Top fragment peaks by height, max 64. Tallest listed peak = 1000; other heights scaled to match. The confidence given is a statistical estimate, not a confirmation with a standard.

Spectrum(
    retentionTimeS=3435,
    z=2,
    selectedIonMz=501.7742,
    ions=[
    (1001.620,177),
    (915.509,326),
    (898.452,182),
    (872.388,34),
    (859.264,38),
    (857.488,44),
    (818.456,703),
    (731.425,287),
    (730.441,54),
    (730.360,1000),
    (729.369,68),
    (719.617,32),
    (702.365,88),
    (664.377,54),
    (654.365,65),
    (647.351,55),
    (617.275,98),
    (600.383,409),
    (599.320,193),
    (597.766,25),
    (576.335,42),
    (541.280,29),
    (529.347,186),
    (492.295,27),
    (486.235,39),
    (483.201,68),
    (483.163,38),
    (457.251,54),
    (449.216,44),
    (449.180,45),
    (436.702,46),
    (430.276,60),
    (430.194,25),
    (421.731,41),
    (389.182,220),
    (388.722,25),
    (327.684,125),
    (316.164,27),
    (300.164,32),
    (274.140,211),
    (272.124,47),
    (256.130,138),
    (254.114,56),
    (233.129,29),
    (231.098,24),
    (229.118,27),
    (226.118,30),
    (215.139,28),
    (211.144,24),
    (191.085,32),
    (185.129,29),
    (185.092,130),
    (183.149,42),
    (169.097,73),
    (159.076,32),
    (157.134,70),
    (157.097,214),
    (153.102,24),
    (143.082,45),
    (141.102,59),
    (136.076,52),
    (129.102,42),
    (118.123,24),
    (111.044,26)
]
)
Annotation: y4 at 430.28, y5 at 529.35, y6 at 600.38, y7 at 731.43, y8 at 818.46, y9 at 915.51, b2 at 185.09, b3 at 272.12, b7 at 729.37, b8++ at 421.73, b9++ at 457.25, y2-H2O at 143.08, b3-H2O at 254.11, a2 at 157.10, PSMAV internal at 486.24
Match: SPSMAVRIAA (confidence 99%)
Molecular formula: C42H75N13O13S; Mass error: +1.0 ppm; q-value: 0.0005; Protein: MMS19 nucleotide excision repair protein homolog (MMS19, Q96T76); Position in protein: 965-974; Measured neutral mass: 1001.534 Da; Order not shown by the fragments: none

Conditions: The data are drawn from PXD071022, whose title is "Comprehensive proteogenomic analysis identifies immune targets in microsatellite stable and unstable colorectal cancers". Organism: Homo sapiens. Conditions of this sample: material: primary tumor tissue (large intestine); clinical group: mucinous adenocarcinoma; extract: HLA class I peptides (W6/32 immunoprecipitation). The analysis was done without digesting the sample with a protease. Measurements were performed with Orbitrap Ascend as the instrument.